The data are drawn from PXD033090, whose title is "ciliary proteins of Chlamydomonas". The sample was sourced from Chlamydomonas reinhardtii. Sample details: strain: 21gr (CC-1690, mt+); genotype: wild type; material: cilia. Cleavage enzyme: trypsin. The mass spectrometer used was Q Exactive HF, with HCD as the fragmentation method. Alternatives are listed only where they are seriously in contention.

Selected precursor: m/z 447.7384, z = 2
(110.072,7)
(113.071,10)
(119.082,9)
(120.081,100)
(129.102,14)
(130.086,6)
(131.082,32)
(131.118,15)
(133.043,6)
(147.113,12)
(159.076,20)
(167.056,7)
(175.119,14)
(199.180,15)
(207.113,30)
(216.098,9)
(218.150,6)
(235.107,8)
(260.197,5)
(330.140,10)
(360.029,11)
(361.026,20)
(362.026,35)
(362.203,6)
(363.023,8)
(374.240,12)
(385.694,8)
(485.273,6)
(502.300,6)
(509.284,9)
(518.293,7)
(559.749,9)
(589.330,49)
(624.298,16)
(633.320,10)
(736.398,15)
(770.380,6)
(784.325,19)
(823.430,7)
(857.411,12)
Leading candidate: ASFSQNLK
Assignment confidence: almost certain, 99%
Not ruled out: n/a
PTMs: none | Chemical formula: C39H63N11O13 | Theoretical neutral mass: 893.4607 Da | Matched intensity: 56% | Bonds covered: 7 of 7 | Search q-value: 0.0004 | Protein match: Ion transport domain-containing protein (CHLRE_10g434600v5, A0A2K3DA34) | Location: 1203-1210 | Observed mass: 893.462 Da | Residues the ladder does not order: none
Annotation: 147.11 [y1], 260.20 [y2], 374.24 [y3], 502.30 [y4], 589.33 [y5], 736.40 [y6], 823.43 [y7], 159.08 [b2], 129.10 [y1-H2O], 130.09 [y1-NH3], 485.27 [y4-NH3], 131.08 [a2], 207.11 [int. SF-CO], 216.10 [int. SQ], 235.11 [int. SF], 330.14 [int. SQN], 120.08 [Imm-F]